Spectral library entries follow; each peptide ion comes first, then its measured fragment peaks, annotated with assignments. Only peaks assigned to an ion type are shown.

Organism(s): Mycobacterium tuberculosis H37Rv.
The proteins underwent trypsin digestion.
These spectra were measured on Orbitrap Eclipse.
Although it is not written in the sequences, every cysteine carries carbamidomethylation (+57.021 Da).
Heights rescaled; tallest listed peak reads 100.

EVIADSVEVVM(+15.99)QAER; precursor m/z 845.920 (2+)
pic 175.119 intensité 76 y1
pic 201.124 intensité 98 a2
pic 211.108 intensité 35 b2-H2O
pic 229.119 intensité 95 b2
pic 300.155 intensité 32 IAD internal
pic 304.166 intensité 19 y2
pic 324.193 intensité 33 b3-H2O
pic 342.202 intensité 20 b3
pic 489.248 intensité 18 y8++
pic 503.249 intensité 18 y4
pic 650.293 intensité 29 y5
pic 685.364 intensité 37 y6-CH4SO
pic 749.364 intensité 29 y6
pic 848.426 intensité 28 y7
pic 913.477 intensité 100 y8-CH4SO
pic 977.474 intensité 71 y8
pic 1012.540 intensité 44 y9-CH4SO
pic 1076.550 intensité 39 y9
pic 1099.575 intensité 81 y10-CH4SO
pic 1163.580 intensité 31 y10
pic 1214.597 intensité 65 y11-CH4SO
pic 1278.603 intensité 38 y11
pic 1285.642 intensité 62 y12-CH4SO
pic 1349.631 intensité 30 y12
Reliability: confident, 99%

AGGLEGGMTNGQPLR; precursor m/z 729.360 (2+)
pic 143.118 intensité 9 GL-CO internal
pic 171.113 intensité 4 GL internal
pic 175.119 intensité 15 y1
pic 186.087 intensité 17 b3
pic 215.140 intensité 3 LE-CO internal
pic 228.135 intensité 6 GGL internal
pic 243.134 intensité 4 LE internal
pic 271.177 intensité 44 y2-NH3
pic 299.172 intensité 19 b4
pic 357.177 intensité 4 GGLE internal
pic 368.230 intensité 5 y3-NH3
pic 385.257 intensité 43 y3
pic 400.220 intensité 12 a5
pic 410.207 intensité 3 b5-H2O
pic 428.214 intensité 6 b5
pic 513.321 intensité 3 y4
pic 524.252 intensité 3 b7-H2O
pic 570.338 intensité 19 y5
pic 684.379 intensité 20 y6
pic 720.856 intensité 4 p-NH3++
pic 785.428 intensité 34 y7
pic 916.466 intensité 17 y8
pic 956.465 intensité 3 y9-NH3
pic 973.491 intensité 31 y9
pic 1013.478 intensité 7 y10-NH3
pic 1030.512 intensité 100 y10
pic 1141.540 intensité 7 y11-H2O
pic 1142.532 intensité 8 y11-NH3
pic 1159.552 intensité 56 y11
Reliability: confident, 99%